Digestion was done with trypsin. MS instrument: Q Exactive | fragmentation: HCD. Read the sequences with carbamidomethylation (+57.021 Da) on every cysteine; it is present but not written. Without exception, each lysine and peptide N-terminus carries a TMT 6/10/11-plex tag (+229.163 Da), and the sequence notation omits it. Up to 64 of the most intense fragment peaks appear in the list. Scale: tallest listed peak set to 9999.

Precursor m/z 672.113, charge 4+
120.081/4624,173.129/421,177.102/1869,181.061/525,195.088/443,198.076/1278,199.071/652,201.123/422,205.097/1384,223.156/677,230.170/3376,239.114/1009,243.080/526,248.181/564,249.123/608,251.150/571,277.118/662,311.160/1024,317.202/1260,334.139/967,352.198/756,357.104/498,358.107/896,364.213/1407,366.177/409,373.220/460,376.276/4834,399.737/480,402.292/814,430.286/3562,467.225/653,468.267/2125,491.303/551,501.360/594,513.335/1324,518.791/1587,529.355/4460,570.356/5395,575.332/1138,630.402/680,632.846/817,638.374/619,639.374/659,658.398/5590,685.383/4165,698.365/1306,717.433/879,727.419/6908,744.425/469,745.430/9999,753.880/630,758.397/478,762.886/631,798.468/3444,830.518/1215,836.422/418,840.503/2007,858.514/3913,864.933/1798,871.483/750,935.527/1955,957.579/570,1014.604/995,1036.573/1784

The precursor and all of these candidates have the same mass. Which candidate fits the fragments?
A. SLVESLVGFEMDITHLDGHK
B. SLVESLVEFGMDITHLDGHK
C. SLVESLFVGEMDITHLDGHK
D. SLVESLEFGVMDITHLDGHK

A.

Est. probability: 99%
What each peak is: {"120.08": "Imm-F", "173.13": "internal-SL-CO", "177.10": "internal-GF-CO", "195.09": "internal-GH", "201.12": "internal-SL", "205.10": "internal-GF", "223.16": "internal-HL-CO", "230.17": "whole tag", "239.11": "internal-TH", "249.12": "internal-FE-CO", "251.15": "internal-HL", "277.12": "internal-FE", "317.20": "b1", "334.14": "internal-GFE", "352.20": "internal-ITH", "366.18": "internal-HLD", "376.28": "y1", "399.74": "y5++", "402.29": "a2", "430.29": "b2", "467.23": "internal-DITH", "468.27": "y6++", "501.36": "a3", "513.34": "y2", "518.79": "y7++", "529.36": "b3", "570.36": "y3", "575.33": "y8++", "630.40": "a4", "632.85": "y9++", "658.40": "b4", "685.38": "y4", "698.37": "y10++", "717.43": "a5", "727.42": "b5-H2O", "745.43": "b5", "753.88": "y11-H2O++", "762.89": "y11++", "798.47": "y5", "830.52": "a6", "836.42": "y12++", "840.50": "b6-H2O", "858.51": "b6", "864.93": "y13++", "935.53": "y6", "957.58": "b7", "1014.60": "b8", "1036.57": "y7"}